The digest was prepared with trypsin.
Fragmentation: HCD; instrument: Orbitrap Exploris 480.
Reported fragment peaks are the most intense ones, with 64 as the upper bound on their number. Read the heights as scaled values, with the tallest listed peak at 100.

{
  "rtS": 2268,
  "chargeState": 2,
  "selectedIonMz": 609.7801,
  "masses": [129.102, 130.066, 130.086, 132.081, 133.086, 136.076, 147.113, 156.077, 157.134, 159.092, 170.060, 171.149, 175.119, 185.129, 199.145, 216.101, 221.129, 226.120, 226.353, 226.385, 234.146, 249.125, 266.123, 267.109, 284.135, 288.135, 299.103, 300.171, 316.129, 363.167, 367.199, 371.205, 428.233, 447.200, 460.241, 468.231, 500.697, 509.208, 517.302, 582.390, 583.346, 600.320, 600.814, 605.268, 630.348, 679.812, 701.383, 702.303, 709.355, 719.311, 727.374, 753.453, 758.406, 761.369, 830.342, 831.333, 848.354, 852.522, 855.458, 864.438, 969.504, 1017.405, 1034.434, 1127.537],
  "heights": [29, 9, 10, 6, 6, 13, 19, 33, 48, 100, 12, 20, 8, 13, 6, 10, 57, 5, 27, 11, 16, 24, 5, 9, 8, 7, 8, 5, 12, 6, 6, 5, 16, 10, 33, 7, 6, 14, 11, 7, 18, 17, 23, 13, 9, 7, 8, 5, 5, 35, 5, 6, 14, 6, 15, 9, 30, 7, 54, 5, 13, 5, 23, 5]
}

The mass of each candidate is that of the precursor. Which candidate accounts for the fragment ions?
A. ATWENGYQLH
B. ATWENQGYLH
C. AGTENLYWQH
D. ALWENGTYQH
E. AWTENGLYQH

Final answer: D, ALWENGTYQH.

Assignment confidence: secure, 99%
Peaks accounted for: 136.076 (imm(Y)), 156.077 (y1), 157.134 (a2), 159.092 (imm(W)), 185.129 (b2), 266.123 (y2-H2O), 267.109 (y2-NH3), 284.135 (y2), 371.205 (b3), 447.200 (y3), 509.208 (y8-NH3 2+), 605.268 (y5), 719.311 (y6), 830.342 (y7-H2O), 831.333 (y7-NH3), 848.354 (y7), 1017.405 (y8-NH3), 1034.434 (y8)